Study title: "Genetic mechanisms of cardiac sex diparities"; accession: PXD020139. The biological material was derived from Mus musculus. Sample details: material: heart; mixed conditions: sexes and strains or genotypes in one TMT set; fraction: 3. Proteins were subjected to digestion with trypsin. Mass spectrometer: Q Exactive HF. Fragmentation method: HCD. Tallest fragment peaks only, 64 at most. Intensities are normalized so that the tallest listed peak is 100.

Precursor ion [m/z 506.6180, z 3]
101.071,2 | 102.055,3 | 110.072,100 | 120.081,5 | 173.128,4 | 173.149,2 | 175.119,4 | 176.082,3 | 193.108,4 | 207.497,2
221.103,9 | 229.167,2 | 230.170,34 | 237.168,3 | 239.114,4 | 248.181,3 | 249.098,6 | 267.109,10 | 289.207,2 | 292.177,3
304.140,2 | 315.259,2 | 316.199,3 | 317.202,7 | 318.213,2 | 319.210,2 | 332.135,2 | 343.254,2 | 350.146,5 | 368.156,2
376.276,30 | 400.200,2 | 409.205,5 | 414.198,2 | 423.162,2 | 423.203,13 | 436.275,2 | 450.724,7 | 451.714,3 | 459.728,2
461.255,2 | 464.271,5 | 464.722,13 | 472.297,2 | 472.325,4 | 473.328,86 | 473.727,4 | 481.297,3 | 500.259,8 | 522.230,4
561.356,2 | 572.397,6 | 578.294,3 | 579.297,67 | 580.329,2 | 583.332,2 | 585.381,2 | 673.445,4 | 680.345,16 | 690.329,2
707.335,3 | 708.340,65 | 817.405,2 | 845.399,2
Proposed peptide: [TMT6plex]-SFDEHTVPK[TMT6plex]
Confidence: 99%
Close rivals: none close
Mods: a TMT 6/10/11-plex tag on the N-terminus and a TMT 6/10/11-plex tag on K9
Molecular formula: C63[13C]8H110N14[15N]2O20
Precursor error: +2.0 ppm
Intensity explained: 83%
Cleavages seen: 8 of 8
Source protein: Supervillin (Svil, Q8K4L3)
Taxon: Mus musculus
Precursor neutral mass: 1516.832 Da
Order not fixed by the main ion series: none
Peaks accounted for: [(102.055, "Imm-E"), (110.072, "Imm-H"), (120.081, "Imm-F"), (221.103, "internal HT-H2O"), (230.170, "cleaved tag"), (237.168, "y2^2+"), (239.114, "internal HT"), (249.098, "internal EH-H2O"), (267.109, "internal EH"), (289.207, "a1"), (317.202, "b1"), (350.146, "internal EHT-H2O"), (368.156, "internal EHT"), (376.276, "y1"), (414.198, "b5-H2O^2+"), (423.203, "b5^2+"), (436.275, "a2"), (464.271, "b2"), (464.722, "b6-H2O^2+"), (473.328, "y2"), (473.727, "b6^2+"), (572.397, "y3"), (579.297, "b3"), (673.445, "y4"), (680.345, "a4"), (690.329, "b4-H2O"), (708.340, "b4"), (817.405, "a5"), (845.399, "b5")]